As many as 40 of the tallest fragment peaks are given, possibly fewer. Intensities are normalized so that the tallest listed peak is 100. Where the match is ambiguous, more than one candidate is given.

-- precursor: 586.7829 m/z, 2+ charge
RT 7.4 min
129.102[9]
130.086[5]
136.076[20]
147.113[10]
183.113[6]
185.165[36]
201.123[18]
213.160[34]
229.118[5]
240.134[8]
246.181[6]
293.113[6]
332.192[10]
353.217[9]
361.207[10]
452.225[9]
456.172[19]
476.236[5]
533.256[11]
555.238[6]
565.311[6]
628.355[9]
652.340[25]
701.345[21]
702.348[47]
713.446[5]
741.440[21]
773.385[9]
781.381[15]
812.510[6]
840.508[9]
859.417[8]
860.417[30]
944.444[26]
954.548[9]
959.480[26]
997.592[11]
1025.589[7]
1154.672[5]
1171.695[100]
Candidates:
1) EVYESIYNR, 0.99
PTMs: none
Chemical formula: C52H77N13O18
Calculated monoisotopic mass: 1171.5510 Da
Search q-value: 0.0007
Identified fragments:
- immonium Y, 136.076
- a2, 201.123
- b2, 229.118
- y3, 452.225
- y4, 565.311
- y5, 652.340
- y6, 781.381
- y7, 944.444

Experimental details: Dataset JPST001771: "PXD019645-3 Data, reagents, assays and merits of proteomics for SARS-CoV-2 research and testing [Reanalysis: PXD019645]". Recorded for this sample: material: cells. The digest was prepared with trypsin. The instrument was Orbitrap Fusion Lumos.